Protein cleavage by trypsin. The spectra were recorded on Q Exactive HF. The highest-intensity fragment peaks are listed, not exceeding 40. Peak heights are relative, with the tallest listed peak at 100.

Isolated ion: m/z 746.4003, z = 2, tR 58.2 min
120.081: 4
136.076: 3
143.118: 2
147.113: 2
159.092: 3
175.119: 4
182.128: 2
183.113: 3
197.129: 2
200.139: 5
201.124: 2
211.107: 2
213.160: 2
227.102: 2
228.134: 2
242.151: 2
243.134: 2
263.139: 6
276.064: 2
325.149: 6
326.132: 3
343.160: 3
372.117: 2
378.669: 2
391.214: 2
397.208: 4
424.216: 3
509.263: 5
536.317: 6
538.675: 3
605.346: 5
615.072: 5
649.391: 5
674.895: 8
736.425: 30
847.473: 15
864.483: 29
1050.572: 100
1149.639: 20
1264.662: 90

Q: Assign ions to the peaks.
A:
1050.572,y8
1264.662,y10
736.425,y6
864.483,y7
1149.639,y9
847.473,y7-NH3
536.317,y4
325.149,b3-H2O
200.139,a2
649.391,y5
120.081,immonium F
175.119,y1
183.113,int(SL-H2O)
343.160,b3
424.216,b4-H2O
159.092,immonium W
326.132,b3-NH3
228.134,b2
201.124,int(SL)
211.107,b2-NH3

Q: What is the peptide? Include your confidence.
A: QVDVWQSLFTIR
Reliability: near certain, 99%

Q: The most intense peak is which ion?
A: m/z: 1050.572 | Ion: y8 | Description: the last 8 residues (WQSLFTIR), charge 1+

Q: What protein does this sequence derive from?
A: PIK-related kinase FAT domain-containing protein (PPAR00522_LOCUS12026, A0A7S0UZ22, Polytomella parva), residues 80 to 91.

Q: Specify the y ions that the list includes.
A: y1, y4, y5, y6, y7, y8, y9 and y10.